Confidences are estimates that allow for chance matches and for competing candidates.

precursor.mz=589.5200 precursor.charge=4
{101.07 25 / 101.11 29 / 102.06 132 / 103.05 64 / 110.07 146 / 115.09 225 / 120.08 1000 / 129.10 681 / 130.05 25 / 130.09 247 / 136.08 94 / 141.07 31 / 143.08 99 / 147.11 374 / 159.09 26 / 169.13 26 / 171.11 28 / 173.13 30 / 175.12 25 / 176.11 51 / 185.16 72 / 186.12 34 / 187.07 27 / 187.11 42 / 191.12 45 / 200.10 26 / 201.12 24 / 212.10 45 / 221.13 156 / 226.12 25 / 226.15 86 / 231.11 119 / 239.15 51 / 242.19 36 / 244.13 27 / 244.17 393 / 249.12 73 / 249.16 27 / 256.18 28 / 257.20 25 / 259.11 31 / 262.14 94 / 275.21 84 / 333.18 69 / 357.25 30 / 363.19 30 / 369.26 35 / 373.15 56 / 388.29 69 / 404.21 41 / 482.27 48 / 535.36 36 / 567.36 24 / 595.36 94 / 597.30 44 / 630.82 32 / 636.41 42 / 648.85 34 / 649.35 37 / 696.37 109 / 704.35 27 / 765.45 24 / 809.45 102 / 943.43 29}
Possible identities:
1. (ac)-EVDVMC(cam)TAFHDNEETFLKK - 90%
Molecular formula: C102H155N25O35S2 | Precursor mass error: -2.1 ppm | Bond coverage: 8 of 18 | Measured neutral mass: 2354.051 Da | Residues whose order the peaks leave open: E1-A8, H10-E13
Interpreted peaks:
101.11  imm(K)
102.06  imm(E)
110.07  imm(H)
120.08  imm(F)
129.10  y1-18
130.09  y1-17
147.11  y1
257.20  y2-18
275.21  y2
388.29  y3
535.36  y4
630.82  y10(2+)
636.41  y5
704.35  y11(2+)
765.45  y6

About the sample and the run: The sample analysed here came from Homo sapiens. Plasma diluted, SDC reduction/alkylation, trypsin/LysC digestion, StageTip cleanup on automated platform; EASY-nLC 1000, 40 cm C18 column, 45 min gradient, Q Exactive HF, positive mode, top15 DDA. Sample conditions: material: blood plasma; clinical group: obesity; extract: undepleted plasma digest. Fragmentation: HCD.